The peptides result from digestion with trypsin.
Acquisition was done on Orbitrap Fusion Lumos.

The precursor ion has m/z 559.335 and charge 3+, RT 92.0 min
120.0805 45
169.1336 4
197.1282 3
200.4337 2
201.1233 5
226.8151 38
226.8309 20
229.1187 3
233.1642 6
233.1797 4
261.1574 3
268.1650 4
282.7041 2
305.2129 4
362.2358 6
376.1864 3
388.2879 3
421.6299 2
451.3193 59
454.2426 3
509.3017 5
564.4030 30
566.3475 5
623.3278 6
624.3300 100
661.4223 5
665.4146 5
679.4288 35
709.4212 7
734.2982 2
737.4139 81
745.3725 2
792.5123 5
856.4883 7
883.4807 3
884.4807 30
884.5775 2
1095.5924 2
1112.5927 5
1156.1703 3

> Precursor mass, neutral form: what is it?
Computed: 1674.983 Da. Method: (m/z − 1.00728) × 3.

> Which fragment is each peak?
451.3193 -> y1; 564.4030 -> y2; 282.7041 -> y2++; 679.4288 -> y3; 792.5123 -> y4; 362.2358 -> b1; 509.3017 -> b2; 624.3300 -> b3; 737.4139 -> b4; 884.4807 -> b5; 1112.5927 -> b7; 661.4223 -> y3-H2O; 709.4212 -> a4; 856.4883 -> a5; 201.1233 -> internal DI-CO; 229.1187 -> internal DI; 233.1642 -> internal IF-CO; 261.1574 -> internal IF; 376.1864 -> internal FDI; 120.0805 -> immonium F; 305.2129 -> cleaved tag

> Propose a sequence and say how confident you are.
[+304.2071]-GFDIFLDLK[+304.2071] [very high, 99%]

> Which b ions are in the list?
b1, b2, b3, b4, b5 and b7.

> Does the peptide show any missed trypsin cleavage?
No missed sites.

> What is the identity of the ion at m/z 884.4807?
That's b5 at m/z 884.4807, in other words the first 5 residues (GFDIF), charge 1+.